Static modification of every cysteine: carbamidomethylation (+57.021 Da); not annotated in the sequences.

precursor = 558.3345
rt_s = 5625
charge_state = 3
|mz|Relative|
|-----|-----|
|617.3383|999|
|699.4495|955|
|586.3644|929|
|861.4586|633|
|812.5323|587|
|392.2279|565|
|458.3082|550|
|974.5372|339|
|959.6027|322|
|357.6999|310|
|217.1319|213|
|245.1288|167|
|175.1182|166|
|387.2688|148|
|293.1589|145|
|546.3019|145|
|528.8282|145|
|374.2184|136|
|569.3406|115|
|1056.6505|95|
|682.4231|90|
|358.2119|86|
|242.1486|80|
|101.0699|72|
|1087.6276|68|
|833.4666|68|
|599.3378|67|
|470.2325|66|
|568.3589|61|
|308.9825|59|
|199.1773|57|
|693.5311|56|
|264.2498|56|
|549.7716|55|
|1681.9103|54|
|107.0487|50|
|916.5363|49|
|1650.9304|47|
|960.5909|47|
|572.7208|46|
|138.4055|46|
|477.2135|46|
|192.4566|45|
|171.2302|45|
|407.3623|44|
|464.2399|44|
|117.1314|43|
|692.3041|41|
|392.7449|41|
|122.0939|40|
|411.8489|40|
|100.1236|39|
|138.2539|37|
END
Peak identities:
* 175.12 = y1 +R
* 387.27 = y3 +LV
* 458.31 = y4 +A
* 586.36 = y5 +Q
* 699.45 = y6 +L
* 812.53 = y7 +L
* 959.60 = y8 +F
* 1056.65 = y9 +P
* 528.83 = y9(2+)
* 293.16 = b2 +(ac)-HL
* 392.23 = b3 +V
* 546.30 = b5 +PG
* 617.34 = b6 +A
* 357.70 = b7(2+) +P
* 861.46 = b8 +F
* 974.54 = b9 +L
* 1087.63 = b10 +L
* 569.34 = y5-NH3
* 682.42 = y6-NH3
* 374.22 = b3-H2O
* 833.47 = a8
* 217.13 = internal-PF-CO
* 242.15 = internal-LQ
* 245.13 = internal-PF
* 358.21 = internal-PFL
* 101.07 = immonium Q
Potential peptides:
#1 (ac)-HLVPGAPFLLQALVR [0.99]
Modified residues: acetylation on the N-terminus
Elemental formula: C80H129N21O18
Calculated monoisotopic mass: 1671.9824 Da
Mass error: -0.5 ppm
Matched intensity: 86%
Bond coverage: 11 of 14
Neutral mass: 1671.982 Da
Order taken from the database: H1-L2, P4-G5, L13-V14

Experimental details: Sample source (organism): Homo sapiens. Digestion: trypsin. Note that fragmentation was by HCD.